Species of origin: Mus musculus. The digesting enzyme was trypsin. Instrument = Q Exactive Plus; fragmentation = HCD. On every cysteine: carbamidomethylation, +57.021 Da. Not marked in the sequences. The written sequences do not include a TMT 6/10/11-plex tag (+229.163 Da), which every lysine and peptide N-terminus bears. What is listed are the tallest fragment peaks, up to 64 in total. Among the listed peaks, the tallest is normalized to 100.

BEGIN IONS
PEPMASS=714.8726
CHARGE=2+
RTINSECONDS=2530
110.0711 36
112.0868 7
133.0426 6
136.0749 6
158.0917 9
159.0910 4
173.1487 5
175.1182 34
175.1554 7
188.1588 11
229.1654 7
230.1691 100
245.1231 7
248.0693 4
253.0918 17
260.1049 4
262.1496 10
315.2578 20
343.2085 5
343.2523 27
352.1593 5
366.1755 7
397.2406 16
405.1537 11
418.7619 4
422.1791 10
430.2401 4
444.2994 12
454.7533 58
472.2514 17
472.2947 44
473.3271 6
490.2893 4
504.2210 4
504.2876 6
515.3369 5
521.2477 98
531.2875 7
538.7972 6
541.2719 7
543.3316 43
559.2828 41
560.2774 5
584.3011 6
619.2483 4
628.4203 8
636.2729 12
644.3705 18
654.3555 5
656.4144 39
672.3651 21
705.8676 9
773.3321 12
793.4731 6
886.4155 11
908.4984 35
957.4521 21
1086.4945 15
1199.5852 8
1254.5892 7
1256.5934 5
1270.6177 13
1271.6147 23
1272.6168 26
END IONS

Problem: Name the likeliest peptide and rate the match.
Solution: LEALHDVCSR (confidence 99%)

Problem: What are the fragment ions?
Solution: 230.1691 intact tag; 521.2477 y4; 454.7533 b6++; 472.2947 b2; 543.3316 b3; 656.4144 b4; 110.0711 imm H; 908.4984 b6; 175.1182 y1; 343.2523 b1; 957.4521 y8; 315.2578 a1; 253.0918 int(HD); 397.2406 b5++; 1086.4945 y9; 636.2729 y5; 444.2994 a2; 773.3321 y6; 405.1537 y3-NH3; 886.4155 y7; 262.1496 y2; 422.1791 y3; 705.8676 prec-H2O++; 158.0917 y1-NH3; 628.4203 a4; 245.1231 y2-NH3; 112.0868 imm R-NH3; 366.1755 int(LHD); 793.4731 b5; 584.3011 b8++; 133.0426 imm C(cam); 504.2876 b7++; 352.1593 int(HDV); 515.3369 a3; 504.2210 y4-NH3; 248.0693 int(CS); 619.2483 y5-NH3; 260.1049 int(VC)

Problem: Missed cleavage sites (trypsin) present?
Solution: Missed sites: 0.